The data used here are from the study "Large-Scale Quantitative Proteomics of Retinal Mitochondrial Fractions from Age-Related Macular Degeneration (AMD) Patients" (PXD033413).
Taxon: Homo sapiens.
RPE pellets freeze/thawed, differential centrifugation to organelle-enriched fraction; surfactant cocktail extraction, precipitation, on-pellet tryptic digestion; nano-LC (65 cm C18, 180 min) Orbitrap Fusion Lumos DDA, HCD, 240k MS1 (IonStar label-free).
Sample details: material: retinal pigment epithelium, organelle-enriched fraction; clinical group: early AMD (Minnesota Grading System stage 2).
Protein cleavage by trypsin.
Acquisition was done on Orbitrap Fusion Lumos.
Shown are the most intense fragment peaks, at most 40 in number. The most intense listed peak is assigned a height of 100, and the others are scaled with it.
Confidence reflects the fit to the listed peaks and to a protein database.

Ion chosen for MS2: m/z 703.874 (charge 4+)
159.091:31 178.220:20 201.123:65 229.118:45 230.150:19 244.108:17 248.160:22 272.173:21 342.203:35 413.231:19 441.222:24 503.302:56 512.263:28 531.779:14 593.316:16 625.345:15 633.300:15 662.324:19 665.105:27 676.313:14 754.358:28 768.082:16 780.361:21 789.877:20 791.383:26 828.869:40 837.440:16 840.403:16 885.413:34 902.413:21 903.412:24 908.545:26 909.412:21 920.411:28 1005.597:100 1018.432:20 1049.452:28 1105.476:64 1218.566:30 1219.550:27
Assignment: GVFHAIVSGGHEC[+57.0215]GVATKPGIYTLLTK
Match confidence: 90%
Modified residues: carbamidomethylation on C13 | Calculated mass: 2811.4742 Da | Cleavages seen: 11 of 26 | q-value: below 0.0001 | Protein: Granzyme K (GZMK, P49863) | Residues: 222-248 | Taxon: Homo sapiens | Precursor neutral mass: 2811.467 Da
What each peak is:
y2-18 230.150
y2 248.160
a4 413.231
b4 441.222
y9(2+) 503.302
b5 512.263
b11(2+) 531.779
b6 625.345
b13(2+) 676.313
b15(2+) 754.358
b16(2+) 789.877
b17(2+) 840.403
y8 908.545
y9 1005.597
Likely also present: DLLLTSSYLSDSGSTGEHTK, 3+, precursor 704.34. Ions: b2 229.118, b3 342.203, y9 903.412, y11 1105.476, y12 1218.566